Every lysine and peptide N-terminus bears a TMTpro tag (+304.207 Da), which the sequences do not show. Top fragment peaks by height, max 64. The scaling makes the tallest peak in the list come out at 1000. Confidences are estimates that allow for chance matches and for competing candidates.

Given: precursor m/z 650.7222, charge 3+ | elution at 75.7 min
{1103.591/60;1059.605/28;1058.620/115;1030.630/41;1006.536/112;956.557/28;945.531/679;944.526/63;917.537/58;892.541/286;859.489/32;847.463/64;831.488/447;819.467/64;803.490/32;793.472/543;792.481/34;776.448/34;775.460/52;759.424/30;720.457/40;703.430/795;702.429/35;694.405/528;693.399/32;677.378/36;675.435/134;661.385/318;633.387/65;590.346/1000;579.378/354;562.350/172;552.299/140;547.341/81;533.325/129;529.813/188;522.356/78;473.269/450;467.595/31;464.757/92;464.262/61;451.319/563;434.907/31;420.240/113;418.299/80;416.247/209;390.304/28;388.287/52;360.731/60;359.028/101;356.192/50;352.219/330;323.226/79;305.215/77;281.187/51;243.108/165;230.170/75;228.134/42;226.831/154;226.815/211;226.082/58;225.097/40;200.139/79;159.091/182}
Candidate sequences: {"DLGLQNIVVDQK": "99%"}
Modifications: only the fixed ones
Molecular formula: C74[13C]14H150N18[15N]4O26
Share of listed intensity explained: 62%
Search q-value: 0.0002
Protein match: Peptidase T (pepT, Q6MJ83)
Residues: 54-65
Measured neutral mass: 1949.145 Da
Order not shown by the fragments: none
Peaks accounted for:
200.139 internal NI-CO
228.134 internal NI
243.108 internal QN
305.215 cleaved tag
356.192 internal LQN
420.240 b1
451.319 y1
533.325 b2
562.350 a3
579.378 y2
590.346 b3
675.435 a4
677.378 y3-NH3
694.405 y3
703.430 b4
775.460 y4-H2O
776.448 y4-NH3
793.472 y4
803.490 a5
831.488 b5
892.541 y5
917.537 a6
945.531 b6
1058.620 b7

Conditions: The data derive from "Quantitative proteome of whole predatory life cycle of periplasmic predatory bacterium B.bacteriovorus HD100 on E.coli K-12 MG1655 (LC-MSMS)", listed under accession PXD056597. Taxonomy: Bdellovibrio bacteriovorus HD100. Sample conditions: strain: HD100 and K-12 MG1655; material: cell pellet; genotype: wild type; medium: Ca/HEPES buffer. Protease for the digest: trypsin. The instrument in this experiment was Orbitrap Fusion Lumos.